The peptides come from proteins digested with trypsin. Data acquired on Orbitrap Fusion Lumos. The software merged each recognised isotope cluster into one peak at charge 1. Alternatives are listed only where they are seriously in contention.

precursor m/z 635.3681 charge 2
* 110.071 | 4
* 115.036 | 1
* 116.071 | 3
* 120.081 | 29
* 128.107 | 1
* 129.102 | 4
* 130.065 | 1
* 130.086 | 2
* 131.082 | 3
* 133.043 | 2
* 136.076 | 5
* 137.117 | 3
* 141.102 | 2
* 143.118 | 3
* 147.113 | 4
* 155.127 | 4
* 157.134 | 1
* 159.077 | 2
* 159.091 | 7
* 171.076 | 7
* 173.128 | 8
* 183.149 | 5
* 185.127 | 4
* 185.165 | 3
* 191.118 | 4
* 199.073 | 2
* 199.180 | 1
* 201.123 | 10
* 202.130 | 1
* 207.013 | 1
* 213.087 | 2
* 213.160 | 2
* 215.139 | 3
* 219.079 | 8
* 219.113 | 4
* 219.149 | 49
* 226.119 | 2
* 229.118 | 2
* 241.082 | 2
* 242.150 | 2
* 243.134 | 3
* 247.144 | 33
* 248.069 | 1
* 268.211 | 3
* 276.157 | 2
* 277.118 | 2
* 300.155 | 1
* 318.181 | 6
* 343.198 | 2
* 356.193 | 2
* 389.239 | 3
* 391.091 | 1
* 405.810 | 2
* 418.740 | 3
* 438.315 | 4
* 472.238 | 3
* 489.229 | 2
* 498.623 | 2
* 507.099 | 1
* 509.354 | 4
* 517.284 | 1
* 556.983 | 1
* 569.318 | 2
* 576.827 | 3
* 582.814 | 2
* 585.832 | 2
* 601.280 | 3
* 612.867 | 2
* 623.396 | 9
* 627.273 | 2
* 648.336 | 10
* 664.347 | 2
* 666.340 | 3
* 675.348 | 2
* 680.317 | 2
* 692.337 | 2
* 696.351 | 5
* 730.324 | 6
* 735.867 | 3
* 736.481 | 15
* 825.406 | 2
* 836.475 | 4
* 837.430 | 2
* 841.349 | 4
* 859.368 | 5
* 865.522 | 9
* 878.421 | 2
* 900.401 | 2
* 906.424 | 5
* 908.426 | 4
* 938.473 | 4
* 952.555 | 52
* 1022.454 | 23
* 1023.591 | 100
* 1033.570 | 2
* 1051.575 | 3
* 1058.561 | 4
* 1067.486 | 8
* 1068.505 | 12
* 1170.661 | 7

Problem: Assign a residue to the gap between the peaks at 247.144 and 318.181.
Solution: Measured gap 71.037 versus residue mass 71.037: a match to alanine (A).

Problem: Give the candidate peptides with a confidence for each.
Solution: VFASELNAGIIK(+8)
Probability: 99%

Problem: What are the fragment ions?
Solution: imm. F = 120.081, int(AS-CO) = 131.082, y1-H2O = 137.117, y1 = 155.127, int(AS) = 159.077, int(FA-CO) = 191.118, int(EL-CO) = 215.139, int(FA) = 219.113, a2 = 219.149, int(AGI) = 242.150, int(EL) = 243.134, b2 = 247.144, y2 = 268.211, b3 = 318.181, int(LNAG) = 356.193, y4 = 438.315, y5 = 509.354, y11-H2O^2 = 576.827, y11^2 = 585.832, y6 = 623.396, y7 = 736.481, y8 = 865.522, y9 = 952.555, y10 = 1023.591, y11 = 1170.661

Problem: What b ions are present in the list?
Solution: b2 and b3.

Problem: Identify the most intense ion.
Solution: m/z 1023.591 is assigned as y10, that is, the last 10 residues (ASELNAGIIK), charge 1+.

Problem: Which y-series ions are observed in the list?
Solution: y1, y2, y4, y5, y6, y7, y8, y9, y10 and y11.